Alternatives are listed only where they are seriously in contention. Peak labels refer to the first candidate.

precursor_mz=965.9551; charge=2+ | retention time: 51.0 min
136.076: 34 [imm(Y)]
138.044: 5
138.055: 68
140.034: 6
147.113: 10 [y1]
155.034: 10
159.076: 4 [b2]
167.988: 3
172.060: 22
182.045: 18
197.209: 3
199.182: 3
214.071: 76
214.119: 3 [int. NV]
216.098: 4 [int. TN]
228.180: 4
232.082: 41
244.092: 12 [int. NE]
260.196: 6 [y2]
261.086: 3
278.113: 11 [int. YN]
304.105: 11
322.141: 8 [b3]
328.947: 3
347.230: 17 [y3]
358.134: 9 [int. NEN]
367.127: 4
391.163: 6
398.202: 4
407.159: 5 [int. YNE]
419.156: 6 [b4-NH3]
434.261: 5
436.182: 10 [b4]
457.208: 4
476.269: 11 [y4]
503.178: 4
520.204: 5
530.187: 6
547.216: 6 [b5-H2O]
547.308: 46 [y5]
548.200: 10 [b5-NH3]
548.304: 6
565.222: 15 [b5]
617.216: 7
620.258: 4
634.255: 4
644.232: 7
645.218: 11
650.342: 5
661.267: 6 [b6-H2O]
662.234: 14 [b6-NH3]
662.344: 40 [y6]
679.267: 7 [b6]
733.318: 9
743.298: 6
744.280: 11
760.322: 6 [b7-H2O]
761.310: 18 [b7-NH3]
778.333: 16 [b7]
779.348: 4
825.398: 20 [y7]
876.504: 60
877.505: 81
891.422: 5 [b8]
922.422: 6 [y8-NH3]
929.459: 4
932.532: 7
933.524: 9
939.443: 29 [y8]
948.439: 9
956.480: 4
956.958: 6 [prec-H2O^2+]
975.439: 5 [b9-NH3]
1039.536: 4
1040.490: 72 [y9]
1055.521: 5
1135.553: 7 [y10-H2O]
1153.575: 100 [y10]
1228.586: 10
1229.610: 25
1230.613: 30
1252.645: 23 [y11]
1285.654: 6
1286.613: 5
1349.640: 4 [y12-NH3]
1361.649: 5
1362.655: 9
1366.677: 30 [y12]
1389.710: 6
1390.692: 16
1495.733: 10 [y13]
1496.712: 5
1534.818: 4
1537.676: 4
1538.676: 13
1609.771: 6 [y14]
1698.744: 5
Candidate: TGYNENVLTNYN(+0.98)AESIK
Estimated confidence: very strong
Calculated monoisotopic mass: 1929.8956 Da; Mass error: +0.0 ppm; Share of listed intensity explained: 48%; Cleavages seen: 15 of 16; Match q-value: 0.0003; Measured neutral mass: 1929.896 Da

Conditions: Species sampled: Maribacter sp. MAR_2009_72. The protease here was trypsin. The mass spectrometer used was Q Exactive HF, with HCD as the fragmentation method.